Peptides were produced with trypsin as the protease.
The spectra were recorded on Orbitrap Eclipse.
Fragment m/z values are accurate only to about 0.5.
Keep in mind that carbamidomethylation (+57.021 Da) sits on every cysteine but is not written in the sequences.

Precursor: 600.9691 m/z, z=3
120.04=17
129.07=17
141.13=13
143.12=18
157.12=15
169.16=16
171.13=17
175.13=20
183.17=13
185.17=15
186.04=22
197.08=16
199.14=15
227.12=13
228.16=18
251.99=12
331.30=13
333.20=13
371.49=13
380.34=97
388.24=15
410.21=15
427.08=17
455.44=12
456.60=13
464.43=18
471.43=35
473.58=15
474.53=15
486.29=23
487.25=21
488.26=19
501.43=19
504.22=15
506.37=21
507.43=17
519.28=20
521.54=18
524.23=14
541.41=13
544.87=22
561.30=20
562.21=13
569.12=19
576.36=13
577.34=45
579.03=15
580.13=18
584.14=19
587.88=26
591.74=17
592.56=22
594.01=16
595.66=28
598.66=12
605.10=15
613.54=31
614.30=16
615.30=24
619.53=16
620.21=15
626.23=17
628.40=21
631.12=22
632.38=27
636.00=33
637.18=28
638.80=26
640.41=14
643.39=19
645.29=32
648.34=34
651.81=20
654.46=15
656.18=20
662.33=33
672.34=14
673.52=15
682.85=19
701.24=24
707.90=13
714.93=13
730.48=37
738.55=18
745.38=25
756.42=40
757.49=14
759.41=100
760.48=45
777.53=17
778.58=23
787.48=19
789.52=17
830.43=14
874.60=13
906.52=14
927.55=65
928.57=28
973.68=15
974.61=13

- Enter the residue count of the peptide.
  Residue count: 17.

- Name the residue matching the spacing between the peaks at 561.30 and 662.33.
  The gap comes to 101.03. The residue that fits is threonine (T), residue mass 101.05.

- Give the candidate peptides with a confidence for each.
  CSGTILIEPAPTGTNNR
Match confidence: secure, 99%
Runners-up: -

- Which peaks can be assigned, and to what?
  y1-H2O at 157.12, y1 at 175.13, y7++ at 380.34, y9++ at 464.43, b9++ or y4-H2O at 486.29, y4 at 504.22, b5 at 519.28, y5 at 561.30, b6 at 632.38, y6-NH3 at 645.29, y6 at 662.33, b7 at 745.38, y7 at 759.41, y7 isotope at 760.48, y15++ at 777.53, y8 at 830.43, y9 at 927.55, y9 isotope at 928.57

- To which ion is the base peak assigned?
  mz=759.41; ion=y7; description=the last 7 residues (PTGTNNR), charge 1+

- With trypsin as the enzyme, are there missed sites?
  Zero missed sites.